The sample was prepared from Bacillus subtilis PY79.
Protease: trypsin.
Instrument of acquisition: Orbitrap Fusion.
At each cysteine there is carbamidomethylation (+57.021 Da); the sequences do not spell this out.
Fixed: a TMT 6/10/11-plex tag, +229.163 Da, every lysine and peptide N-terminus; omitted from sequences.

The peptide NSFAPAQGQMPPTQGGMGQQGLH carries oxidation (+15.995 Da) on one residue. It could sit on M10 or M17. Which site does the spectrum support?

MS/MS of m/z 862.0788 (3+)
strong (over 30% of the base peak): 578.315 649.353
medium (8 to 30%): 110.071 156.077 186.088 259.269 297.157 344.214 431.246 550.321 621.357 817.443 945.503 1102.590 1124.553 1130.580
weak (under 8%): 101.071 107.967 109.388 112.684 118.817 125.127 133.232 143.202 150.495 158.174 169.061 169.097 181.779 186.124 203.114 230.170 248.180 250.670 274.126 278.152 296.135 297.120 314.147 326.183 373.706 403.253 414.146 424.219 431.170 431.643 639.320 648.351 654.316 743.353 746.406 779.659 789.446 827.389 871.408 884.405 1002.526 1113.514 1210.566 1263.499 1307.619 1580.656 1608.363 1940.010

M10 carries the modification: NSFAPAQGQM[Oxidation]PPTQGGMGQQGLH. Ion(s) y13^2+ at 654.316, y12 at 1210.566 and y13 at 1307.619: match for M10, no match for M17.

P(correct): 0.99
Peak identities:
y1	156.077
y3	326.183
y6	639.320
y8	827.389
y9	884.405
y11	1113.514
y12	1210.566
y13	1307.619
y13^2+	654.316
b1	344.214
b2	431.246
b3	578.315
b4	649.353
b5	746.406
b6	817.443
b7	945.503
b8	1002.526
b9	1130.580
a2	403.253
a3	550.321
a4	621.357
a6	789.446
a9	1102.590
int(AP)	169.097
int(QG)	186.088
int(PAQ)	297.157
int(QGQ)	314.147
int(PPTQ)	424.219
Q immonium	101.071
H immonium	110.071
tag ion	230.170